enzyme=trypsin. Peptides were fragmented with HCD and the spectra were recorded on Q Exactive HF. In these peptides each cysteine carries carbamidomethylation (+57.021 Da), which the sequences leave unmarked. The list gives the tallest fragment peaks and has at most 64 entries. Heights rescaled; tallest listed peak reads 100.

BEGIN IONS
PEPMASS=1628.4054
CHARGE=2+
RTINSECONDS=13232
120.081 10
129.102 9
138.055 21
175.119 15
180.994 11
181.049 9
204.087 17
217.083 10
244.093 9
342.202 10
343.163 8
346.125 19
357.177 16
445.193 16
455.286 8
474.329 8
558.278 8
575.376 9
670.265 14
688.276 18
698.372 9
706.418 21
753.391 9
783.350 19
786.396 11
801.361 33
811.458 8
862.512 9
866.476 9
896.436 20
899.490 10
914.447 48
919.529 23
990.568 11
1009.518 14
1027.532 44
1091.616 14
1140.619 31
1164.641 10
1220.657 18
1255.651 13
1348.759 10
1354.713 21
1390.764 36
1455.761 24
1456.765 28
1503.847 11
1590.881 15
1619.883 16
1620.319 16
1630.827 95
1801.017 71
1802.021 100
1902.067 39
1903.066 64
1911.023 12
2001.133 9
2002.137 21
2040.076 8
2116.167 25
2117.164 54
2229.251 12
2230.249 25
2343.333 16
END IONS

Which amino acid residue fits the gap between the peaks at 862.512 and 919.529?
Here the gap is 57.017, a match for glycine (G) with its residue mass of 57.021.

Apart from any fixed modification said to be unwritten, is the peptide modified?
Nope.

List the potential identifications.
1. SEEVQDLLLLDVTPLSLGIETAGGVMTTLIK (confident, 99%)

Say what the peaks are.
  129.10 y1-18
  217.08 b2
  244.09 int QD
  342.20 int DLL
  343.16 int VQD
  346.13 b3
  357.18 int EVQ
  445.19 b4
  455.29 int DLLL
  474.33 y4
  575.38 y5
  670.27 b6-18
  688.28 b6
  706.42 y6
  783.35 b7-18
  801.36 b7
  862.51 y8
  896.44 b8-18
  914.45 b8
  919.53 y9
  990.57 y10
  1009.52 b9-18
  1027.53 b9
  1091.62 y11
  1140.62 b10
  1220.66 y12
  1255.65 b11
  1354.71 b12
  1390.76 y14
  1455.76 b13
  1456.77 b13 M+1
  1503.85 y15
  1590.88 y16
  1619.88 p-17^2
  1801.02 y18
  1802.02 y18 M+1
  1902.07 y19
  1903.07 y19 M+1
  2001.13 y20
  2116.17 y21
  2117.16 y21 M+1
  2229.25 y22
  2230.25 y22 M+1